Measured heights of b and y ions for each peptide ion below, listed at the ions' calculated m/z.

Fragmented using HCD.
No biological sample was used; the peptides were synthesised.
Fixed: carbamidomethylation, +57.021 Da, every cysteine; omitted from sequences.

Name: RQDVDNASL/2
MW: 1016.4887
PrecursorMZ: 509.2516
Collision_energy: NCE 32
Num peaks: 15
132.10 32 y1
219.13 52 y2
250.13 3 b4^2
285.17 5 b2
290.17 1 y3
307.65 4 b5^2
364.67 7 b6^2
400.19 35 b7^2
400.19 35 b3
443.70 1 b8^2
499.26 23 b4
614.29 50 b5
728.33 100 b6
799.37 67 b7
886.40 24 b8

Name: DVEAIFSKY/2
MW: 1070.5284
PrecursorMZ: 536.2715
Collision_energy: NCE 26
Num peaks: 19
182.08 17 y1
215.10 62 b2
272.64 1 y4^2
310.18 15 y2
329.18 4 y5^2
344.15 33 b3
397.21 24 y3
415.18 44 b4
429.22 3 y7^2
445.73 1 b8^2
478.76 1 y8^2
528.27 13 b5
544.28 58 y4
657.36 35 y5
675.33 4 b6
728.40 49 y6
762.37 4 b7
857.44 100 y7
890.46 1 b8

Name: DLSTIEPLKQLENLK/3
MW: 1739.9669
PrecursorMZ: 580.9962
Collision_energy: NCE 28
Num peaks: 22
147.11 3 y1
229.12 18 b2
260.20 1 y2
316.15 3 b3
374.24 1 y3
417.20 1 b4
436.76 1 y7^2
503.28 2 y4
530.28 1 b5
541.83 10 y9^2
563.31 2 b10^2
606.35 6 y10^2
616.37 1 y5
662.90 9 y11^2
713.42 19 y12^2
744.43 2 y6
756.94 100 y13^2
797.94 1 b14^2
813.48 1 y14^2
872.52 1 y7
1082.66 5 y9
1211.70 1 y10

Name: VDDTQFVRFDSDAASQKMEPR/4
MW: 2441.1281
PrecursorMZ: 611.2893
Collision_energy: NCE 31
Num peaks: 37
175.12 7 y1
215.10 25 b2
272.17 100 y2
330.13 6 b3
330.68 4 y5^2
394.71 2 y6^2
401.21 7 y3
431.18 3 b4
438.22 12 y7^2
473.74 5 y8^2
509.26 18 y9^2
532.25 22 y4
546.59 5 y14^3
559.24 1 b5
566.77 1 y10^2
579.62 4 y15^3
610.29 6 y11^2
628.64 10 y16^3
660.35 15 y5
667.80 1 y12^2
671.33 10 y17^3
705.01 17 y18^3
706.30 2 b6
741.34 2 y13^2
743.35 46 y19^3
781.69 66 y20^3
788.41 7 y6
819.39 2 y14^2
868.92 3 y15^2
875.44 10 y7
942.46 5 y16^2
946.48 4 y8
955.95 1 b17^2
1006.49 3 y17^2
1017.51 1 y9
1057.01 1 y18^2
1219.57 1 y11

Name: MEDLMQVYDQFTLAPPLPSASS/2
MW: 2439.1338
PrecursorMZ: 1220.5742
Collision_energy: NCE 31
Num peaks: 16
261.09 2 b2
376.12 11 b3
448.20 27 y5
489.20 9 b4
561.29 2 y6
620.24 4 b5
658.34 5 y7
748.30 5 b6
755.39 100 y8
826.43 6 y9
847.37 7 b7
1010.43 1 b8
1125.46 2 b9
1187.63 1 y12
1253.52 1 b10
1400.59 1 b11

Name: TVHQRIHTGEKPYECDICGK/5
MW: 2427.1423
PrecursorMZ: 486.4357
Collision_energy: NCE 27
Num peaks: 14
147.11 15 y1
182.59 5 y3^2
201.12 8 b2
204.13 14 y2
239.13 4 y4^2
364.16 89 y3
436.75 8 b7^2
477.25 21 y4
559.62 23 b14^3
580.30 6 b10^2
592.28 16 y5
612.97 22 b15^3
651.31 100 b16^3
976.46 4 b16^2

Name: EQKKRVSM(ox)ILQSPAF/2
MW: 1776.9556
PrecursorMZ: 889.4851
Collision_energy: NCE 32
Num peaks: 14
166.09 9 y1
237.12 15 y2
334.18 100 y3
421.21 46 y4
502.27 7 b8^2
615.36 18 b10^2
670.40 13 b5
679.38 18 b11^2
722.90 30 b12^2
806.95 13 b14^2
1116.62 15 b9
1229.70 15 b10
1357.76 24 b11
1444.79 19 b12

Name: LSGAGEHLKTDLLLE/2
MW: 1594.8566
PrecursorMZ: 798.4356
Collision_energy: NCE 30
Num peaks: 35
148.06 20 y1
201.12 41 b2
258.14 7 b3
261.14 69 y2
329.18 7 b4
374.23 6 y3
386.20 2 b5
447.25 1 b9^2
487.31 1 y4
497.77 3 b10^2
515.25 4 b6
555.28 35 b11^2
602.34 2 y5
611.82 90 b12^2
652.30 21 b7
668.37 100 b13^2
669.87 2 y12^2
698.38 6 y13^2
703.39 1 y6
724.91 39 b14^2
741.89 6 y14^2
765.39 21 b8
831.48 8 y7
893.48 11 b9
944.57 4 y8
994.53 4 b10
1081.63 6 y9
1109.56 20 b11
1210.67 1 y10
1222.64 32 b12
1267.69 4 y11
1335.73 33 b13
1338.73 1 y12
1395.75 1 y13
1448.81 1 b14

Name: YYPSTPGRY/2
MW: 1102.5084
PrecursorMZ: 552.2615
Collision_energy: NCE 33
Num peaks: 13
182.08 2 y1
246.63 6 y4^2
297.16 1 y5^2
327.13 6 b2
338.18 1 y2
389.20 42 y7^2
395.20 3 y3
461.72 1 b8^2
470.73 2 y8^2
492.26 44 y4
593.30 24 y5
680.34 43 y6
777.39 100 y7